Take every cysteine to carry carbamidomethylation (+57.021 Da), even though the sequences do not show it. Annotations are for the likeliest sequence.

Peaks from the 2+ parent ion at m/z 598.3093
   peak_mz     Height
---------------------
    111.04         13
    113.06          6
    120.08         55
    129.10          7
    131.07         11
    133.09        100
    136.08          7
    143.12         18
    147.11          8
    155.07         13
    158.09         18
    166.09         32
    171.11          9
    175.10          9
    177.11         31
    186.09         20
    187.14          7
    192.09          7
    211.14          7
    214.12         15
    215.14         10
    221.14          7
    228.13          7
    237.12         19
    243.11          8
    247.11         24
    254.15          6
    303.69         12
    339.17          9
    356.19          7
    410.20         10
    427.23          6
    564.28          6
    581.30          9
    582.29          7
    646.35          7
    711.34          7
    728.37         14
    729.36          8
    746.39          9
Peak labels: 120.08 -> imm(F) | 166.09 -> y1 | 237.12 -> y2 | 243.11 -> b2 | 339.17 -> b3-NH3 | 356.19 -> b3 | 410.20 -> b4-NH3 | 427.23 -> b4 | 581.30 -> b6-H2O | 582.29 -> b6-NH3 | 728.37 -> b7-H2O | 729.36 -> b7-NH3 | 746.39 -> b7
Peptide matches:
#1 QNLAATFVNAF - very high, 99%
Chemical formula: C55H82N14O16
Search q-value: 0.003
Source protein: 26S proteasome non-ATPase regulatory subunit 2 homolog A (RPN1A, Q9SIV2)
Neutral mass: 1194.604 Da
Termini: one end was not made by the enzyme
Stretches of unproven order: Q1-N2, A5-F7, V8-N9

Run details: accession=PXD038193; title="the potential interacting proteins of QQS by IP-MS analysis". organism=Arabidopsis thaliana. Sample details: material: anthers; time: flower stage 12-15; genotype: QQS overexpression (35S:QQS-Flag); extract: anti-FLAG immunoprecipitation. The peptides come from proteins digested with trypsin. Acquisition: HCD on LTQ.